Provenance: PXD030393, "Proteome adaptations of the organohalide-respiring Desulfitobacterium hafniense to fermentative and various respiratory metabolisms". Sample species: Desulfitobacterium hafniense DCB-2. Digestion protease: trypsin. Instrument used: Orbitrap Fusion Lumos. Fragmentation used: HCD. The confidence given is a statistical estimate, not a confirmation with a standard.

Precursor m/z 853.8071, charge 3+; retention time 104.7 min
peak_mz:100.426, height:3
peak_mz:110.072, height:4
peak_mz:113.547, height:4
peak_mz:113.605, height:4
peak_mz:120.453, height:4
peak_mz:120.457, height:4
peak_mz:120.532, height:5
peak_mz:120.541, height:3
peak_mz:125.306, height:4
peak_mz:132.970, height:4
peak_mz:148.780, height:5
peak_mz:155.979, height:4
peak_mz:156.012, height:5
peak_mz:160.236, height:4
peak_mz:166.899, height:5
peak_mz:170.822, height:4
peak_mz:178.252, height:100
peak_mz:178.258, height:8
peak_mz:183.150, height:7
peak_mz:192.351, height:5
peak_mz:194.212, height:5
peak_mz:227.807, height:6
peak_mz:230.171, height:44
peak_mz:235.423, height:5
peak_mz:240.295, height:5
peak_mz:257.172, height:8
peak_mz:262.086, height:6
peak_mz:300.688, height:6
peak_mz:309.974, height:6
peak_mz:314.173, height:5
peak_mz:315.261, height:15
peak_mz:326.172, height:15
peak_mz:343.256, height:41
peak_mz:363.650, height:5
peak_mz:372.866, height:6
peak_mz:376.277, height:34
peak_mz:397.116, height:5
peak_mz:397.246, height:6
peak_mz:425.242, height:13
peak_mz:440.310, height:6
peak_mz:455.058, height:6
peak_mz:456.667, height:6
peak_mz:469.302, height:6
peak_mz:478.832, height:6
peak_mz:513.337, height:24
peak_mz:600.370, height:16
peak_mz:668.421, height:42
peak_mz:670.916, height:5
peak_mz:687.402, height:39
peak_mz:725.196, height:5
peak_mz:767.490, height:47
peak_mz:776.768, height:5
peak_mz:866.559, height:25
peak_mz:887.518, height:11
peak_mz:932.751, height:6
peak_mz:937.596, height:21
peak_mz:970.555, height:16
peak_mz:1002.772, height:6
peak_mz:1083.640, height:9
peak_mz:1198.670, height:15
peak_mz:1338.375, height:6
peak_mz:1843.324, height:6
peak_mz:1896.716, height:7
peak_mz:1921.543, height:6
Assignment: [+229.1629]-IPIDVVAM[+15.9949]NVDLM[+15.9949]TVSSHK[+229.1629]
Posterior probability: 99%
Also possible: none found
PTMs: a TMT 6/10/11-plex tag on the N-terminus, oxidation on M8, oxidation on M13 and a TMT 6/10/11-plex tag on K19
Chemical formula: C106[13C]8H193N25[15N]2O34S2
Monoisotopic mass: 2558.3854 Da
Precursor mass error: +5.5 ppm
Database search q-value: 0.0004
From protein: Cysteine desulfurase IscS (iscS, B8FQR1)
Position in protein: 184-202
Taxon: Desulfitobacterium hafniense
Matched peaks:
peak_mz:100.426, height:3, ann:none
peak_mz:110.072, height:4, ann:Imm-H
peak_mz:113.547, height:4, ann:none
peak_mz:113.605, height:4, ann:none
peak_mz:120.453, height:4, ann:none
peak_mz:120.457, height:4, ann:none
peak_mz:120.532, height:5, ann:none
peak_mz:120.541, height:3, ann:none
peak_mz:125.306, height:4, ann:none
peak_mz:132.970, height:4, ann:none
peak_mz:148.780, height:5, ann:none
peak_mz:155.979, height:4, ann:none
peak_mz:156.012, height:5, ann:none
peak_mz:160.236, height:4, ann:none
peak_mz:166.899, height:5, ann:none
peak_mz:170.822, height:4, ann:none
peak_mz:178.252, height:100, ann:none
peak_mz:178.258, height:8, ann:none
peak_mz:183.150, height:7, ann:none
peak_mz:192.351, height:5, ann:none
peak_mz:194.212, height:5, ann:none
peak_mz:227.807, height:6, ann:none
peak_mz:230.171, height:44, ann:tag ion
peak_mz:235.423, height:5, ann:none
peak_mz:240.295, height:5, ann:none
peak_mz:257.172, height:8, ann:y2^2
peak_mz:262.086, height:6, ann:M[+15.9949]N internal
peak_mz:300.688, height:6, ann:y3^2
peak_mz:309.974, height:6, ann:none
peak_mz:314.173, height:5, ann:DVV internal
peak_mz:315.261, height:15, ann:a1
peak_mz:326.172, height:15, ann:PID internal
peak_mz:343.256, height:41, ann:b1
peak_mz:363.650, height:5, ann:none
peak_mz:372.866, height:6, ann:none
peak_mz:376.277, height:34, ann:y1
peak_mz:397.116, height:5, ann:none
peak_mz:397.246, height:6, ann:none
peak_mz:425.242, height:13, ann:PIDV internal
peak_mz:440.310, height:6, ann:b2
peak_mz:455.058, height:6, ann:none
peak_mz:456.667, height:6, ann:none
peak_mz:469.302, height:6, ann:none
peak_mz:478.832, height:6, ann:none
peak_mz:513.337, height:24, ann:y2
peak_mz:600.370, height:16, ann:y3
peak_mz:668.421, height:42, ann:b4
peak_mz:670.916, height:5, ann:none
peak_mz:687.402, height:39, ann:y4
peak_mz:725.196, height:5, ann:none
peak_mz:767.490, height:47, ann:b5
peak_mz:776.768, height:5, ann:none
peak_mz:866.559, height:25, ann:b6
peak_mz:887.518, height:11, ann:y6
peak_mz:932.751, height:6, ann:none
peak_mz:937.596, height:21, ann:b7
peak_mz:970.555, height:16, ann:y7-CH4SO
peak_mz:1002.772, height:6, ann:none
peak_mz:1083.640, height:9, ann:y8-CH4SO
peak_mz:1198.670, height:15, ann:b9
peak_mz:1338.375, height:6, ann:none
peak_mz:1843.324, height:6, ann:none
peak_mz:1896.716, height:7, ann:none
peak_mz:1921.543, height:6, ann:none